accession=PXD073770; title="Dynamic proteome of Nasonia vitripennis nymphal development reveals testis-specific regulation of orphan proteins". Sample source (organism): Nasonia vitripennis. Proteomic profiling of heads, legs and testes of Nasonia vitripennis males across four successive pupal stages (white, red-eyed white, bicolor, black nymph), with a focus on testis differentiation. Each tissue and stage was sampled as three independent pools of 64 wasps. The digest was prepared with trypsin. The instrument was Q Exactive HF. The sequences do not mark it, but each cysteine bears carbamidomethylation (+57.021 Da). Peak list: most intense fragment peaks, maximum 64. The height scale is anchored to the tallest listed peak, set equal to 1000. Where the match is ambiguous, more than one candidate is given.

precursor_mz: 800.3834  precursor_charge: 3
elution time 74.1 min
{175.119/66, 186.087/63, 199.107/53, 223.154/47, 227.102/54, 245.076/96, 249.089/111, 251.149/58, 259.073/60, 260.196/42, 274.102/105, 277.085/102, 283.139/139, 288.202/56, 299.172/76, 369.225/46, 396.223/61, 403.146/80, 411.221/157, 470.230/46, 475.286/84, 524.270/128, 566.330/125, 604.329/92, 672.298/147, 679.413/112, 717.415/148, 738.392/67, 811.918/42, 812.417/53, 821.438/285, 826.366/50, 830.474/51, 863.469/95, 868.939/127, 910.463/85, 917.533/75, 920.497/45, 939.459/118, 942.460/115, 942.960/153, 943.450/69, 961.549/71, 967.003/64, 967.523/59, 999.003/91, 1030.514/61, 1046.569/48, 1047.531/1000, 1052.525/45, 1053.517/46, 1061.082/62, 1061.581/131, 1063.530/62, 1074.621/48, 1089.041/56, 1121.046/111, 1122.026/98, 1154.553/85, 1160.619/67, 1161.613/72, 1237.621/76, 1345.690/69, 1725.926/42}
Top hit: SADELM(+15.99)NFSRGEESLLESQIK (near certain, 99%)
Modifications: oxidation on M6
Molecular formula: C100H163N27O39S
Calculated mass: 2398.1322 Da
Explained intensity: 27%
Cleavages seen: 13 of 20
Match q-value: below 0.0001
Protein: T-complex protein 1 subunit theta (100116313, A0A7M7J578)
Location: 266-286
Species: Nasonia vitripennis
Precursor neutral mass: 2398.128 Da
Residues the ladder does not order: S1-A2, S9-E12, S14-L15, S18-Q19, I20-K21
Peak identities:
- 260.20: y2+
- 274.10: b3+
- 403.15: b4+
- 475.29: y4+
- 604.33: y5+
- 717.42: y6+
- 738.39: y13++
- 811.92: y14++
- 812.42: y14++ isotope
- 868.94: y15++
- 910.46: y16-CH4SO++
- 917.53: y8+
- 942.46: y16++
- 942.96: y16++ isotope
- 967.00: y17-CH4SO++
- 999.00: y17++
- 1046.57: y9+
- 1063.53: y18++
- 1089.04: y19-CH4SO++
- 1121.05: y19++
Probable co-eluting peptide: M(+15.99)EPGQLPGLLGQIPEPNANHLR (3+, m/z 799.75): y1+ 175.12, b2+ 277.09, y2+ 288.20, b6+ 672.30, y7+ 821.44, b9+ 939.46, y9+ 1047.53, y10+ 1160.62, b12+ 1237.62, y12+ 1345.69, y16+ 1725.93